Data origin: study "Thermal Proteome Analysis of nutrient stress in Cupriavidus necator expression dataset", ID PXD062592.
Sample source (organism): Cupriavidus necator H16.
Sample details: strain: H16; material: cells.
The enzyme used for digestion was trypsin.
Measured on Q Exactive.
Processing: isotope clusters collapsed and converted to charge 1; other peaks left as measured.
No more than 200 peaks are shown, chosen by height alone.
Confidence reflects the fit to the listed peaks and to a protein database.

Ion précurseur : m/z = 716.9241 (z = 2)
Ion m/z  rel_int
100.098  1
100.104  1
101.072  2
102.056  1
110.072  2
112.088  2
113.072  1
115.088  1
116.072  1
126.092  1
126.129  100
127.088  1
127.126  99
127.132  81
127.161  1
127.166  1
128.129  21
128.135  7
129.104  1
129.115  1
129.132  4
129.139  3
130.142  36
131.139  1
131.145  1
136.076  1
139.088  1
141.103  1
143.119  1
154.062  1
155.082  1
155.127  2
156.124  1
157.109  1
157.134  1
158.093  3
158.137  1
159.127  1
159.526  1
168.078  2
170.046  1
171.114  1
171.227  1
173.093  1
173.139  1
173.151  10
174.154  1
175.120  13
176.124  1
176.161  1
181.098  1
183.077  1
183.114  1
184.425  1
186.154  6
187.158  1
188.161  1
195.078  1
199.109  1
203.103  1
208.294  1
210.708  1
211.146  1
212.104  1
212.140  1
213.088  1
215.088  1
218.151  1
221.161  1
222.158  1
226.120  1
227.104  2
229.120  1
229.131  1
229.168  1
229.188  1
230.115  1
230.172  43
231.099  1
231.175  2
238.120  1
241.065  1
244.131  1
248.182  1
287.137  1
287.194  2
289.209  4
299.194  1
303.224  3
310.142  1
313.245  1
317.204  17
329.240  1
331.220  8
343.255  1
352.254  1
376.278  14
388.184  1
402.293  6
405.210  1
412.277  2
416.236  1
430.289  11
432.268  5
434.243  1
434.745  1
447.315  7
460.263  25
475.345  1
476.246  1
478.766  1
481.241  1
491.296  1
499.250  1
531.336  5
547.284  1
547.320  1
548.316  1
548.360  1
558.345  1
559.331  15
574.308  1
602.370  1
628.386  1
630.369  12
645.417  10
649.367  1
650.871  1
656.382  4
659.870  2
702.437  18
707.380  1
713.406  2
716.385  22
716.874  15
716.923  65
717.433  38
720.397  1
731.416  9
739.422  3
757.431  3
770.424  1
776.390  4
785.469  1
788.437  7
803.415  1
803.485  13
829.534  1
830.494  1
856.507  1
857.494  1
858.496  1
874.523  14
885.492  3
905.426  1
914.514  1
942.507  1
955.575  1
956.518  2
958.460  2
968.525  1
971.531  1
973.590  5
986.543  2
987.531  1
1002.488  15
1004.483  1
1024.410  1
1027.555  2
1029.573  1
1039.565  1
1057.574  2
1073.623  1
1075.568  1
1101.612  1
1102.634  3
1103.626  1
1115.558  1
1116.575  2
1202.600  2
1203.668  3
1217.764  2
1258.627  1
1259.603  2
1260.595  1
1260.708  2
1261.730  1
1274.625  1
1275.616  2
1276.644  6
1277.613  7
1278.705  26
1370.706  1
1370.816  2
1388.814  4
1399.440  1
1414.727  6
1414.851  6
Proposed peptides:
#1 [+229.1629]-TEVATGPTAK[+229.1629] (firm)
Mods: a TMT 6/10/11-plex tag on the N-terminus and a TMT 6/10/11-plex tag on K10
Elemental formula: C57[13C]8H111N13[15N]2O20
Calculated mass: 1431.8339 Da
Mass error: -0.2 ppm
Intensity explained: 67%
Bond coverage: 9 of 9
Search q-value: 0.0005
Precursor neutral mass: 1431.834 Da
Stretches of unproven order: none
Fragment matches: 376.28: y1, 447.32: y2, 548.36: y3, 645.42: y4, 702.44: y5, 803.49: y6, 874.52: y7, 973.59: y8, 1102.63: y9, 331.22: b1, 460.26: b2, 559.33: b3, 630.37: b4, 731.42: b5, 788.44: b6, 885.49: b7, 986.54: b8, 1057.57: b9, 430.29: y2-NH3, 628.39: y4-NH3, 785.47: y6-H2O, 856.51: y7-H2O, 857.49: y7-NH3, 955.58: y8-H2O, 713.41: b5-H2O, 770.42: b6-H2O, 968.53: b8-H2O, 1039.57: b9-H2O, 303.22: a1, 432.27: a2, 531.34: a3, 602.37: a4, 716.92: prec^2, 127.09: int. GP-CO, 143.12: int. VA-CO, 155.08: int. GP, 171.11: int. VA, 173.09: int. AT, 181.10: int. PT-H2O, 199.11: int. PT, 212.10: int. ATG-H2O, 229.12: int. EV, 230.12: int. ATG, 102.06: E immonium, 230.17: cleaved tag, 126.13: tag reporter, 127.13: tag reporter, 127.13: tag reporter, 128.13: tag reporter, 128.14: tag reporter, 129.13: tag reporter, 129.14: tag reporter, 130.14: tag reporter, 131.14: tag reporter, 131.15: tag reporter, 231.18: cleaved tag+i, 858.50: y7-NH3+i